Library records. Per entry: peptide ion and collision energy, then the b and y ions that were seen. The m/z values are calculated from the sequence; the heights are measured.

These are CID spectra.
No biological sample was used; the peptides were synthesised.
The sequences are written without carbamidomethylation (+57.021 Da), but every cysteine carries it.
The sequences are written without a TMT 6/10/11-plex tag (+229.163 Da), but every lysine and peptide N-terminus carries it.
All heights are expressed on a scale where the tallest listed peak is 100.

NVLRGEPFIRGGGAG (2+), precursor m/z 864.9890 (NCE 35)
344.213,12 (b(1)+)
416.227,1 (y(9)++)
443.282,14 (b(2)+)
474.242,4 (y(6)+)
498.295,2 (b(7)++)
556.366,13 (b(3)+)
571.830,12 (b(8)++)
587.326,6 (y(7)+)
628.372,8 (b(9)++)
643.852,2 (y(13)++)
693.386,8 (y(14)++)
706.422,38 (b(10)++)
712.467,15 (b(4)+)
734.394,5 (y(8)+)
763.444,3 (b(12)++)
769.488,11 (b(5)+)
791.954,11 (b(13)++)
827.473,16 (b(14)++)
831.447,100 (y(9)+)
898.531,63 (b(6)+)
960.490,3 (y(10)+)
1017.511,32 (y(11)+)
1142.652,6 (b(8)+)
1173.612,2 (y(12)+)
1255.736,7 (b(9)+)
1411.837,2 (b(10)+)

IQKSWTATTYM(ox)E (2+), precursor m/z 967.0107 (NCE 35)
458.159,6 (y(3)+)
601.869,12 (b(6)++)
637.387,19 (b(7)++)
687.911,19 (b(8)++)
738.435,38 (b(9)++)
819.966,56 (b(10)++)
828.571,19 (b(3)+)
893.484,100 (b(11)++)
915.603,19 (b(4)+)
1101.682,12 (b(5)+)
1202.730,12 (b(6)+)
1273.767,12 (b(7)+)
1374.815,6 (b(8)+)

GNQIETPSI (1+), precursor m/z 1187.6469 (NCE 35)
401.235,4 (b(2)+)
529.293,23 (b(3)+)
642.377,27 (b(4)+)
771.420,83 (b(5)+)
872.468,100 (b(6)+)
969.520,2 (b(7)+)
1056.552,14 (b(8)+)

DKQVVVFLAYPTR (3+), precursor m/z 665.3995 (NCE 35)
345.197,12 (b(1)+)
351.731,5 (b(2)++)
360.706,1 (y(6)++)
373.219,7 (y(3)+)
415.760,36 (b(3)++)
465.295,51 (b(4)++)
514.829,99 (b(5)++)
536.283,19 (y(4)+)
564.363,100 (b(6)++)
607.320,32 (y(5)+)
637.897,80 (b(7)++)
646.872,4 (y(11)++)
694.439,49 (b(8)++)
702.455,1 (b(2)+)
720.404,24 (y(6)+)
729.958,64 (b(9)++)
811.490,5 (b(10)++)
825.501,39 (y(12)++)
830.514,2 (b(3)+)
867.472,39 (y(7)+)
910.540,8 (b(12)++)
929.582,3 (b(4)+)
966.541,30 (y(8)+)
1028.651,3 (b(5)+)
1065.609,18 (y(9)+)
1127.719,3 (b(6)+)
1164.678,4 (y(10)+)
1274.787,1 (b(7)+)
1292.736,2 (y(11)+)

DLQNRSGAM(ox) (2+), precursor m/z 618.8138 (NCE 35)
345.197,2 (b(1)+)
428.746,2 (b(5)++)
458.281,1 (b(2)+)
536.291,3 (b(8)++)
586.340,100 (b(3)+)
892.431,2 (y(8)+)

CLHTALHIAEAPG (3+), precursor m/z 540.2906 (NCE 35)
173.092,10 (y(2)+)
244.129,2 (y(3)+)
531.789,3 (b(7)++)
588.331,6 (b(8)++)
623.850,6 (b(9)++)
688.371,20 (b(10)++)
723.890,100 (b(11)++)

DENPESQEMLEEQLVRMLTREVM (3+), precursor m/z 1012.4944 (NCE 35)
345.197,28 (b(1)+)
474.240,38 (b(2)+)
518.276,3 (y(8)++)
534.270,4 (y(4)+)
588.283,75 (b(3)+)
624.352,4 (y(10)++)
635.318,9 (y(5)+)
685.335,9 (b(4)+)
688.381,30 (y(11)++)
748.402,13 (y(6)+)
752.902,59 (y(12)++)
814.378,54 (b(5)+)
817.424,6 (y(13)++)
873.966,12 (y(14)++)
879.443,26 (y(7)+)
901.410,20 (b(6)+)
939.486,33 (y(15)++)
1029.469,19 (b(7)+)
1035.544,3 (y(8)+)
1068.036,6 (y(17)++)
1079.020,25 (b(16)++)
1111.552,48 (y(18)++)
1134.612,3 (y(9)+)
1144.540,25 (b(17)++)
1158.511,54 (b(8)+)
1176.074,7 (y(19)++)
1201.083,19 (b(18)++)
1224.600,81 (y(20)++)
1247.696,1 (y(10)+)
1251.606,13 (b(19)++)
1281.622,46 (y(21)++)
1289.552,29 (b(9)+)
1329.657,3 (b(20)++)
1346.143,100 (y(22)++)
1375.755,12 (y(11)+)
1402.636,20 (b(10)+)
1443.712,3 (b(22)++)
1504.797,6 (y(12)+)
1531.678,20 (b(11)+)
1660.721,14 (b(12)+)
1788.780,1 (b(13)+)

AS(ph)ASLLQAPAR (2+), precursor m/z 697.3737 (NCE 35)
301.207,23 (b(1)+)
343.209,22 (y(3)+)
414.246,28 (y(4)+)
428.256,3 (y(8)++)
463.775,2 (y(9)++)
468.206,17 (b(2)+)
539.243,5 (b(3)+)
542.305,20 (y(5)+)
626.275,7 (b(4)+)
655.389,33 (y(6)+)
739.359,6 (b(5)+)
768.473,19 (y(7)+)
852.443,14 (b(6)+)
855.505,32 (y(8)+)
926.542,100 (y(9)+)
980.502,21 (b(7)+)
1051.539,19 (b(8)+)
1093.540,6 (y(10)+)
1148.591,1 (b(9)+)
1219.629,8 (b(10)+)

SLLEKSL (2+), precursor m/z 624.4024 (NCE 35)
317.202,47 (b(1)+)
430.286,58 (b(2)+)
515.339,100 (b(5)++)
543.370,60 (b(3)+)
558.855,98 (b(6)++)
576.392,99 (y(3)+)
672.413,85 (b(4)+)
705.434,64 (y(4)+)
818.518,75 (y(5)+)
931.603,49 (y(6)+)

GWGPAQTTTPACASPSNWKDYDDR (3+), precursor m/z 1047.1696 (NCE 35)
473.271,15 (b(2)+)
530.292,20 (b(3)+)
568.236,17 (y(4)+)
613.804,7 (y(7)++)
670.825,10 (y(8)++)
683.263,7 (y(5)+)
698.382,15 (b(5)+)
714.341,5 (y(9)++)
762.868,10 (y(10)++)
806.384,10 (y(11)++)
826.441,17 (b(6)+)
841.902,7 (y(12)++)
921.918,15 (y(13)++)
927.489,12 (b(7)+)
1005.962,85 (y(15)++)
1028.536,49 (b(8)+)
1056.486,2 (y(16)++)
1107.010,7 (y(17)++)
1129.584,27 (b(9)+)
1157.534,15 (y(18)++)
1221.563,7 (y(19)++)
1226.637,5 (b(10)+)
1229.123,17 (b(19)++)
1286.636,100 (b(20)++)
1297.674,7 (b(11)+)
1305.608,15 (y(21)++)
1334.119,24 (y(22)++)
1340.643,7 (y(8)+)
1368.168,5 (b(21)++)
1425.682,61 (b(22)++)
1427.159,24 (y(23)++)
1427.675,10 (y(9)+)
1457.704,5 (b(12)+)
1483.195,56 (b(23)++)
1524.728,15 (y(10)+)
1528.742,7 (b(13)+)
1611.760,5 (y(11)+)
1615.774,7 (b(14)+)

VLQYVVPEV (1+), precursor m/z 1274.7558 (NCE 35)
442.323,2 (b(2)+)
570.381,10 (b(3)+)
705.382,3 (y(6)+)
733.445,21 (b(4)+)
832.513,56 (b(5)+)
931.581,100 (b(6)+)
1157.677,8 (b(8)+)

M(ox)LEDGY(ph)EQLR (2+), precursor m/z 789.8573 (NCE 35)
288.203,3 (y(2)+)
377.206,9 (b(1)+)
416.262,10 (y(3)+)
490.290,5 (b(2)+)
545.304,3 (y(4)+)
619.332,11 (b(3)+)
734.359,56 (b(4)+)
845.355,100 (y(6)+)
960.382,21 (y(7)+)
1034.410,5 (b(6)+)
1089.425,5 (y(8)+)
1163.453,9 (b(7)+)
1202.509,14 (y(9)+)
1291.511,6 (b(8)+)
1404.596,7 (b(9)+)

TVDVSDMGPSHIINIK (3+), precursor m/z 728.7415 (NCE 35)
302.205,2 (y(3)++)
331.218,4 (b(1)+)
358.747,1 (y(4)++)
376.276,47 (y(1)+)
415.289,2 (y(5)++)
430.286,6 (b(2)+)
483.819,2 (y(6)++)
489.360,24 (y(2)+)
527.335,15 (y(7)++)
545.313,24 (b(3)+)
575.861,9 (y(8)++)
603.403,50 (y(3)+)
604.372,26 (y(9)++)
644.382,18 (b(4)+)
669.892,100 (y(10)++)
678.327,34 (b(11)++)
716.487,88 (y(4)+)
731.414,2 (b(5)+)
734.869,39 (b(12)++)
770.921,5 (y(12)++)
791.411,38 (b(13)++)
820.456,18 (y(13)++)
829.571,37 (y(5)+)
846.441,60 (b(6)+)
848.432,28 (b(14)++)
877.969,3 (y(14)++)
904.974,9 (b(15)++)
927.503,3 (y(15)++)
966.630,7 (y(6)+)
977.481,13 (b(7)+)
1034.503,14 (b(8)+)
1053.662,3 (y(7)+)
1150.715,2 (y(8)+)
1207.736,1 (y(9)+)
1218.587,12 (b(10)+)
1355.646,1 (b(11)+)